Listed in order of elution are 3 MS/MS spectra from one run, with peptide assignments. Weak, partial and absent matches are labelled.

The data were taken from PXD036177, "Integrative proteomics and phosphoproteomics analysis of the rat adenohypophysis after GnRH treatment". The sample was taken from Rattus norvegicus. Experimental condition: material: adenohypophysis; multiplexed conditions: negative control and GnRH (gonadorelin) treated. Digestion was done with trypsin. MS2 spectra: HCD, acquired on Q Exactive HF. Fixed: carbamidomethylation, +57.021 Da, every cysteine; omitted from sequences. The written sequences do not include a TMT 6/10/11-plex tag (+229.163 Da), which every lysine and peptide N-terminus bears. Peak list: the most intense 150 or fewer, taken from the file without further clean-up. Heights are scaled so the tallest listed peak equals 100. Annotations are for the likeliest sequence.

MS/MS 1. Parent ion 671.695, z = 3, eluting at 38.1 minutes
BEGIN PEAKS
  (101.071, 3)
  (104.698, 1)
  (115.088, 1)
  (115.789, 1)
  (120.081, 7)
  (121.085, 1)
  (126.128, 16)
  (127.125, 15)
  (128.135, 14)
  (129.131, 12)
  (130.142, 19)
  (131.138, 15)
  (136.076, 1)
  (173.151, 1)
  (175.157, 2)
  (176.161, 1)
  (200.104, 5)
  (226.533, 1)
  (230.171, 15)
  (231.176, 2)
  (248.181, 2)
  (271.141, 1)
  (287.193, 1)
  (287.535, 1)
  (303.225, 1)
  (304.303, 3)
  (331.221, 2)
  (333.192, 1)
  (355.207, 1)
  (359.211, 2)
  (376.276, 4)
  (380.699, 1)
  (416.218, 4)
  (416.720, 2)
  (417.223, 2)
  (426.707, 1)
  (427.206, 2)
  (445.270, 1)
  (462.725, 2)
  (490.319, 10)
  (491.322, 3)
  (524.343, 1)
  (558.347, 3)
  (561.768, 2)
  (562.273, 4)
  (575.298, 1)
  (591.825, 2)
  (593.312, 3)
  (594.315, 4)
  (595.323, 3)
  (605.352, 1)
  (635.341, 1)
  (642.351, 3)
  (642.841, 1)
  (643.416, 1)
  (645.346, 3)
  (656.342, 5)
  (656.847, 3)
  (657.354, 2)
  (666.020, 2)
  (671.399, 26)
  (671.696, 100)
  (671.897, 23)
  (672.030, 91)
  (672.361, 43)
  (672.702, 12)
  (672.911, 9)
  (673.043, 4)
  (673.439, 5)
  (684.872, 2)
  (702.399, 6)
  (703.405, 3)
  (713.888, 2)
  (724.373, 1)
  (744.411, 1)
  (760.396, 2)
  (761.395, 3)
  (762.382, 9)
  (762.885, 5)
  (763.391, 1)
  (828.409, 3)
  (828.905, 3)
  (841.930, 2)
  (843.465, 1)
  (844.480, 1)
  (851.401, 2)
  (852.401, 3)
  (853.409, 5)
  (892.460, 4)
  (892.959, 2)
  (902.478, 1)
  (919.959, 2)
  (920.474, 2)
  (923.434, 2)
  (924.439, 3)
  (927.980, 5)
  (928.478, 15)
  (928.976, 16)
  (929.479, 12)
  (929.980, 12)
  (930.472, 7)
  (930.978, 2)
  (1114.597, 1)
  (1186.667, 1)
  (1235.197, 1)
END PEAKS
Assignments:
| m/z | ion |
|---|---|
| 376.276 | y1 |
| 490.319 | y2 |
| 605.352 | y3 |
| 702.399 | y4 |
| 853.409 | y5 |
| 462.725 | y6 2+ |
| 635.341 | y9 2+ |
| 684.872 | y10 2+ |
| 841.930 | y13 2+ |
| 331.221 | b1 |
| 645.346 | b4 |
| 744.411 | b5 |
| 843.465 | b6 |
| 303.225 | a1 |
| 666.020 | precursor-NH3 3+ |
| 671.696 | precursor 3+ |
| 101.071 | immonium Q |
| 120.081 | immonium F |
| 230.171 | whole tag |
| 126.128 | reporter ion |
| 127.125 | reporter ion |
| 128.135 | reporter ion |
| 129.131 | reporter ion |
| 130.142 | reporter ion |
| 131.138 | reporter ion |
| 121.085 | immonium F isotope |
| 231.176 | whole tag isotope |
| 491.322 | y2 isotope |
| 672.030 | precursor 3+ isotope |
| 672.361 | precursor 3+ 2nd isotope |
| 672.702 | precursor 3+ 3rd isotope |
| 703.405 | y4 isotope |
Hits:
- TGQEVVFVAEPDNK, carrying a sodium ion in place of a proton (+21.982 Da) at an undetermined site	0.90
Source protein: Dolichyl-diphosphooligosaccharide--protein glycosyltransferase subunit 2 (Rpn2, P25235); Residues: 443-456; Precursor neutral mass: 2012.063 Da

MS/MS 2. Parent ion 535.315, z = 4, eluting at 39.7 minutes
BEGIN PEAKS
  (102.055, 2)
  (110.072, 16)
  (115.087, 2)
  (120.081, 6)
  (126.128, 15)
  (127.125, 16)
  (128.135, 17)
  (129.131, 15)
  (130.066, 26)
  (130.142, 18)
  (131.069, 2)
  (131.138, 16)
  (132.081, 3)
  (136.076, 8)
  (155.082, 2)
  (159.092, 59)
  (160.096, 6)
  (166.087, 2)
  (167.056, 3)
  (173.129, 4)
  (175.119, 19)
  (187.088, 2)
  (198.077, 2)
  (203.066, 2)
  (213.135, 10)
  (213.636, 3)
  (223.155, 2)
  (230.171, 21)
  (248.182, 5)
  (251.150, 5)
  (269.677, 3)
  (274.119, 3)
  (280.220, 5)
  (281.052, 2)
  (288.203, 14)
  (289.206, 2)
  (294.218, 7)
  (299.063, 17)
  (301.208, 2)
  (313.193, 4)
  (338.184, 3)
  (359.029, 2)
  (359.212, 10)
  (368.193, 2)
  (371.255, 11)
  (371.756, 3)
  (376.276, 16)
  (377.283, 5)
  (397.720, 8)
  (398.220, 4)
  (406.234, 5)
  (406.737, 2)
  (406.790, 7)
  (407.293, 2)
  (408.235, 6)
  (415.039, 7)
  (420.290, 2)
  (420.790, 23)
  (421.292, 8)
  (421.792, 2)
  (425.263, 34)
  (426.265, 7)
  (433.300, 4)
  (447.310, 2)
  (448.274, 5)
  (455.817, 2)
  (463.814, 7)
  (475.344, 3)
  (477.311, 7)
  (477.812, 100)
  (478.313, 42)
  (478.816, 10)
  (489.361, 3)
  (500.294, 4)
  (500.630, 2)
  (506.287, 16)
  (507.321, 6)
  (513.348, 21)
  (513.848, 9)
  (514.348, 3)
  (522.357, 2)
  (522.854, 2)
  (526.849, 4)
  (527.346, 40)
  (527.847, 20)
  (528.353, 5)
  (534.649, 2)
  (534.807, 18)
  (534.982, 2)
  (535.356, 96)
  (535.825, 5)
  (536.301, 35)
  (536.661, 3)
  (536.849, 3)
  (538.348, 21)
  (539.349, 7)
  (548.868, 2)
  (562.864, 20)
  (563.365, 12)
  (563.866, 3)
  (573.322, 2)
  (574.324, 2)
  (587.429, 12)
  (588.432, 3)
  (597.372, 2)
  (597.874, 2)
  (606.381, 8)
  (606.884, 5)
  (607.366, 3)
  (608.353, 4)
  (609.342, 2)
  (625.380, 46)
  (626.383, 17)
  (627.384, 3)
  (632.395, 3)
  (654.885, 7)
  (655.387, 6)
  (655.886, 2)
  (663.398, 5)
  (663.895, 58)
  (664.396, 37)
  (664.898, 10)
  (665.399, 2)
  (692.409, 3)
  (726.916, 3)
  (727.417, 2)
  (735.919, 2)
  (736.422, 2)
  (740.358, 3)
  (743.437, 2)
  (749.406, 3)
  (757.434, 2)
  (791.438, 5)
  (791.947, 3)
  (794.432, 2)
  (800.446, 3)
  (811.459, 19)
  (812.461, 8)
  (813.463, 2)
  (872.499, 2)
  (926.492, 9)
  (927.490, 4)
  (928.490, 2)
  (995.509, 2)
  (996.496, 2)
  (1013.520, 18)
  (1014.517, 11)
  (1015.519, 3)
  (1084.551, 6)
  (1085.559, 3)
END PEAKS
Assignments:
| m/z | ion |
|---|---|
| 175.119 | y1 |
| 288.203 | y2 |
| 425.263 | y3 |
| 213.135 | y3 2+ |
| 538.348 | y4 |
| 269.677 | y4 2+ |
| 625.380 | y5 |
| 313.193 | y5 2+ |
| 811.459 | y6 |
| 406.234 | y6 2+ |
| 926.492 | y7 |
| 1013.520 | y8 |
| 1084.551 | y9 |
| 587.429 | b1 |
| 294.218 | b1 2+ |
| 371.255 | b3 2+ |
| 420.790 | b4 2+ |
| 477.812 | b5 2+ |
| 527.346 | b6 2+ |
| 562.864 | b7 2+ |
| 606.381 | b8 2+ |
| 663.895 | b9 2+ |
| 800.446 | b11 2+ |
| 408.235 | y3-NH3 |
| 607.366 | y5-H2O |
| 608.353 | y5-NH3 |
| 794.432 | y6-NH3 |
| 397.720 | y6-NH3 2+ |
| 995.509 | y8-H2O |
| 996.496 | y8-NH3 |
| 597.372 | b8-H2O 2+ |
| 654.885 | b9-H2O 2+ |
| 791.438 | b11-H2O 2+ |
| 155.082 | PG internal |
| 203.066 | SD internal |
| 223.155 | IH-CO internal |
| 251.150 | IH internal |
| 274.119 | WS internal |
| 338.184 | SIH internal |
| 368.193 | PGVN internal |
| 110.072 | immonium H |
| 159.092 | immonium W |
| 230.171 | whole tag |
| 126.128 | reporter ion |
| 127.125 | reporter ion |
| 128.135 | reporter ion |
| 129.131 | reporter ion |
| 130.142 | reporter ion |
| 131.138 | reporter ion |
| 160.096 | immonium W isotope |
| 213.636 | y3 2+ isotope |
| 289.206 | y2 isotope |
| 371.756 | b3 2+ isotope |
| 398.220 | y6-NH3 2+ isotope |
| 406.737 | y6 2+ isotope |
| 421.292 | b4 2+ isotope |
| 421.792 | b4 2+ 2nd isotope |
| 426.265 | y3 isotope |
| 478.313 | b5 2+ isotope |
| 478.816 | b5 2+ 2nd isotope |
| 527.847 | b6 2+ isotope |
| 528.353 | b6 2+ 2nd isotope |
| 539.349 | y4 isotope |
| 563.365 | b7 2+ isotope |
| 563.866 | b7 2+ 2nd isotope |
| 588.432 | b1 isotope |
| 597.874 | b8-H2O 2+ isotope |
| 606.884 | b8 2+ isotope |
| 626.383 | y5 isotope |
| 627.384 | y5 2nd isotope |
| 655.387 | b9-H2O 2+ isotope |
| 655.886 | b9-H2O 2+ 2nd isotope |
| 664.396 | b9 2+ isotope |
| 664.898 | b9 2+ 2nd isotope |
| 665.399 | b9 2+ 3rd isotope |
| 791.947 | b11-H2O 2+ isotope |
| 812.461 | y6 isotope |
| 813.463 | y6 2nd isotope |
| 927.490 | y7 isotope |
| 928.490 | y7 2nd isotope |
| 1014.517 | y8 isotope |
| 1015.519 | y8 2nd isotope |
| 1085.559 | y9 isotope |
Hits:
- KPGVNVASDWSIHLR isolated at M+1	0.99
Modified residues: only the fixed ones; Theoretical neutral mass: 2136.2210 Da; Intensity explained: 69%; Bond coverage: 13 of 14; Precursor neutral mass: 2137.231 Da (M+1 peak); Stretches of unproven order: P2-G3

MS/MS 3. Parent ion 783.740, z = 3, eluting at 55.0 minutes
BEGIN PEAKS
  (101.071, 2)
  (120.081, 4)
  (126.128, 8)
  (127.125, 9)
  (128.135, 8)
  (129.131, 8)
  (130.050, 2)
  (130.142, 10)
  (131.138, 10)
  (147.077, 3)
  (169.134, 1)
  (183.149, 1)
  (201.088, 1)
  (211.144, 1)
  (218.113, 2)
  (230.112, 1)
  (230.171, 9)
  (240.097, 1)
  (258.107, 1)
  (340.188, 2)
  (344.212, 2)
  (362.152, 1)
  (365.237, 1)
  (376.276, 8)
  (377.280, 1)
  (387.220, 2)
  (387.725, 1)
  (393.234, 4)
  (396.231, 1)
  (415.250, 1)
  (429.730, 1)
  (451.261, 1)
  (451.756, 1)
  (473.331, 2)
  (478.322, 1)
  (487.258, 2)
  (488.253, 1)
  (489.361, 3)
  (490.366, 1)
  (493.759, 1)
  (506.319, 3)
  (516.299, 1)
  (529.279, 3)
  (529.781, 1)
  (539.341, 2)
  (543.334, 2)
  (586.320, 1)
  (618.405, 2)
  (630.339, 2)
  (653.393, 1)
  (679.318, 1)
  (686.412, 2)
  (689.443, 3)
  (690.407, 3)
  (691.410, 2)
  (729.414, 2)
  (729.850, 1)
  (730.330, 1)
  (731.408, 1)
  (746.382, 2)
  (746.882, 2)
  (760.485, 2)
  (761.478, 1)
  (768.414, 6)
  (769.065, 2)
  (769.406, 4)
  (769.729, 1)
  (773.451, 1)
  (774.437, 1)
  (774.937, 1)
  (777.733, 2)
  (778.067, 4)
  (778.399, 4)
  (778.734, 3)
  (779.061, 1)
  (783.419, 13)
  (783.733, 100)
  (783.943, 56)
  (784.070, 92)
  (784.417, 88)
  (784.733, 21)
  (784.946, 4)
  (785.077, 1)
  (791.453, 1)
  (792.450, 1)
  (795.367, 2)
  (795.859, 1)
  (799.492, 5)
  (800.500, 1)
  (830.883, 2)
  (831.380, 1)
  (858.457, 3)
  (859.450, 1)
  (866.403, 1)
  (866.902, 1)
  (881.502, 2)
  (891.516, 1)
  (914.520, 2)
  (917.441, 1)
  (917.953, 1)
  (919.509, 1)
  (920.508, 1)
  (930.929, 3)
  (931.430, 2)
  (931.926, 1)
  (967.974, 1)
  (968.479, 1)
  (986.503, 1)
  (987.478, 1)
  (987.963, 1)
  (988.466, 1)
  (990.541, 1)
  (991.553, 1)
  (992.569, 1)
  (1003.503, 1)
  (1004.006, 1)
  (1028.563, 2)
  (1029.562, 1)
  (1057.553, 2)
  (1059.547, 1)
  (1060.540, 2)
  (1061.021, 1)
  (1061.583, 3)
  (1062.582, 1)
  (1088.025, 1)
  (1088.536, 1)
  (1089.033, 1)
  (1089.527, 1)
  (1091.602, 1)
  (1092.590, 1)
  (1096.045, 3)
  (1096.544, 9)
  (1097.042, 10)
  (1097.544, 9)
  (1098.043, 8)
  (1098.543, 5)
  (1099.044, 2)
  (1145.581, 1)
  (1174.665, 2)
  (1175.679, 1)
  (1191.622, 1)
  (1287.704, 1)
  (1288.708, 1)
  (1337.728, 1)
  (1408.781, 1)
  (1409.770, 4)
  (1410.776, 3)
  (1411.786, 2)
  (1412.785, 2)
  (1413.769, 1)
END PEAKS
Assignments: -
Hits: no confident match
Precursor neutral mass: 2348.198 Da